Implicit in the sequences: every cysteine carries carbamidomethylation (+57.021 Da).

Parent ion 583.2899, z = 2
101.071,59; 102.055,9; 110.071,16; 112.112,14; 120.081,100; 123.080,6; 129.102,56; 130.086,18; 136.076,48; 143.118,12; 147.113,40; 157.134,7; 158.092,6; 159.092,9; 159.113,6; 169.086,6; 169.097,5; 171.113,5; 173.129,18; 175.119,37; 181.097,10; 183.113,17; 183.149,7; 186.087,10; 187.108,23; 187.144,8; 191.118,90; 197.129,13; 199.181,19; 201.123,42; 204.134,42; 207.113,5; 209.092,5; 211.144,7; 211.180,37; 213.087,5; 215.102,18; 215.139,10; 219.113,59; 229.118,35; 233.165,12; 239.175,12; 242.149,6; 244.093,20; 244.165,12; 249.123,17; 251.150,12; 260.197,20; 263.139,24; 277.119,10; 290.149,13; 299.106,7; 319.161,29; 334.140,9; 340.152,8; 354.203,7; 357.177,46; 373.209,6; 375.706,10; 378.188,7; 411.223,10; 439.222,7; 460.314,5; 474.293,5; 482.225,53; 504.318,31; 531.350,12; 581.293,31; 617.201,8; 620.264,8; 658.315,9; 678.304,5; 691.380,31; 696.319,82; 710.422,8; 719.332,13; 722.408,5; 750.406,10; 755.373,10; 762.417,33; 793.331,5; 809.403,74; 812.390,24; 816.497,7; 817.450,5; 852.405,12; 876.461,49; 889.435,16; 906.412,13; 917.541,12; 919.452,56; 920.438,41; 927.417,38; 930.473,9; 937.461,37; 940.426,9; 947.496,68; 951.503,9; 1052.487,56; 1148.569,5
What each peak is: 147.113 is y1+; 204.134 is y2+; 319.161 is y3+; 482.225 is y4+; 581.293 is y5+; 696.319 is y6+; 809.403 is y7+; 937.461 is y8+; 1052.487 is y9+; 229.118 is b2+; 357.177 is b3+; 129.102 is y1-H2O+; 130.086 is y1-NH3+; 187.108 is y2-NH3+; 678.304 is y6-H2O+; 919.452 is y8-H2O+; 920.438 is y8-NH3+; 340.152 is b3-NH3+; 201.123 is a2+; 101.071 is immonium Q; 136.076 is immonium Y
Sequence: LDQLDVYDGK
P(correct): 0.99
Next best: none found
Modifications: none
Matched intensity: 41%
Backbone bonds with an ion: 9 of 9
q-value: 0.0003
Order taken from the database: none

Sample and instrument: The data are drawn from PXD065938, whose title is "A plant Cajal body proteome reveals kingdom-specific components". The biological source of the sample is Nicotiana benthamiana. Sample details: material: leaf nuclear fractions and isolated Cajal bodies; extract: fluorescence-activated sorted nuclei and particles, crosslink reversed; method: label-free, Orbitrap Exploris 480, top20 HCD; pooled peak list. The proteins underwent trypsin digestion. Processing: isotope clusters collapsed and converted to charge 1; other peaks left as measured.